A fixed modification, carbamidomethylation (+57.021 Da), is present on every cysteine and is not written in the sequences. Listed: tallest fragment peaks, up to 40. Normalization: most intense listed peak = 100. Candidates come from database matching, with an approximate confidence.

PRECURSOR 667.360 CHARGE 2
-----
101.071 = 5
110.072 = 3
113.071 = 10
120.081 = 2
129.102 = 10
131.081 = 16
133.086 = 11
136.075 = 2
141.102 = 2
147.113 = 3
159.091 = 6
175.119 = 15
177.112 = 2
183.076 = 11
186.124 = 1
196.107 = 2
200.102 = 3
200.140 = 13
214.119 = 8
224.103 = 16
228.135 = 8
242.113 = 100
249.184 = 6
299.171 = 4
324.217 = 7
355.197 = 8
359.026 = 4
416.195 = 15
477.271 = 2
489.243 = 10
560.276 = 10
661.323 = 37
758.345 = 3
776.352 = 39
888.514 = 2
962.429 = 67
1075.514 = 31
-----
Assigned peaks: a2 200.14 | y1-H2O 129.10 | b2 228.14 | imm. Q 101.07 | b3 299.17 | y1 147.11 | y9 888.51 | y5 477.27 | y2-H2O 186.12
Interpretation: NLAM[+15.9949]VQALATTGK
Confidence: good, 90%
Intensity explained: 10%
Bonds covered: 5 of 12
Organism: Arabidopsis thaliana

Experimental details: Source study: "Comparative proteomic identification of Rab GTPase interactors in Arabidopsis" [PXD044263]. The sample originates from Arabidopsis thaliana. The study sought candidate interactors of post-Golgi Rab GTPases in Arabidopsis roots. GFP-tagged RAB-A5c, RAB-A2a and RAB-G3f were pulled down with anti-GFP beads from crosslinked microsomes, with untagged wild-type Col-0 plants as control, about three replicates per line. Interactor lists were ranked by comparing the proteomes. Recorded for this sample: strain: Col-0; material: roots; treatment: naphthyl acetic acid; dose: 5 µM; time: 3 days after treatment (17 days growth); medium: 0.3x Murashige and Skoog, 1% sucrose, liquid; extract: anti-GFP co-immunoprecipitation of crosslinked microsomes. The digestion used trypsin. Note that the instrument was Q Exactive.